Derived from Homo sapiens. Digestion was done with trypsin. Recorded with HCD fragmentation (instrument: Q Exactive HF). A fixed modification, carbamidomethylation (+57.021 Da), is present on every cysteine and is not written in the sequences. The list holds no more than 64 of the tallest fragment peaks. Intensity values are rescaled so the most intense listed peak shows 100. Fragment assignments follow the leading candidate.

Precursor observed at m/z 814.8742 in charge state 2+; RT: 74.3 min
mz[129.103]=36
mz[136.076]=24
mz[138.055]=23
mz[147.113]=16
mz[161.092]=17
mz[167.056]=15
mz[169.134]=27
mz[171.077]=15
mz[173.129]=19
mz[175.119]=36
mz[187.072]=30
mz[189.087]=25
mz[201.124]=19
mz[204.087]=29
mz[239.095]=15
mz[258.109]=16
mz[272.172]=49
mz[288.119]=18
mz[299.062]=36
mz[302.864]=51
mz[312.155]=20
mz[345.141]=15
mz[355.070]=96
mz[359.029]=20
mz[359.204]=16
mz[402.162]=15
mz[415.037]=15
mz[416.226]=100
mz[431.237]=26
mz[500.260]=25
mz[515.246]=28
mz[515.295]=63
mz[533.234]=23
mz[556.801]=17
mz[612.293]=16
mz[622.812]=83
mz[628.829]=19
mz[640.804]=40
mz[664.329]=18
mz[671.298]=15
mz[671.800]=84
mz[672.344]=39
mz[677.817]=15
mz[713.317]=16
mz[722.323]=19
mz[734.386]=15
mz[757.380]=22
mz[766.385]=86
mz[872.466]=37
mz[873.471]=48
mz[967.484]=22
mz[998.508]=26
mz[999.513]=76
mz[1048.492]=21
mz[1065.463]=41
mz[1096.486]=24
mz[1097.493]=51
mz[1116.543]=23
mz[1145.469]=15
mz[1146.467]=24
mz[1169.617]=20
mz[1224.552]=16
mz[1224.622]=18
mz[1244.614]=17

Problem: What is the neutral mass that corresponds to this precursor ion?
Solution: Evaluating 2 × (m/z − 1.00728) gives 1627.734 Da.

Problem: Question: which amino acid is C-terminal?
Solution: R, that is, arginine.

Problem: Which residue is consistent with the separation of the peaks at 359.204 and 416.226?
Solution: Observed 57.022, residue mass 57.021, matched to glycine (G).

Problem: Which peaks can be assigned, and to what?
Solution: y1 175.119, y2 272.172, y3 359.204, y4 416.226, y5 515.295, y8 872.466, y10 1096.486, b2 189.087, y10-H3PO4 998.508, b2-H2O 171.077, b3-H2O 258.109, b4-H2O 345.141, b5-H2O 402.162, b6-H2O 515.246, a2 161.092

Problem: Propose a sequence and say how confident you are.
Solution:
1) TSSSGLGS(ph)PM(ox)IVGSPR - confident

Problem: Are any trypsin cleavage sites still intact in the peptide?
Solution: Zero missed sites.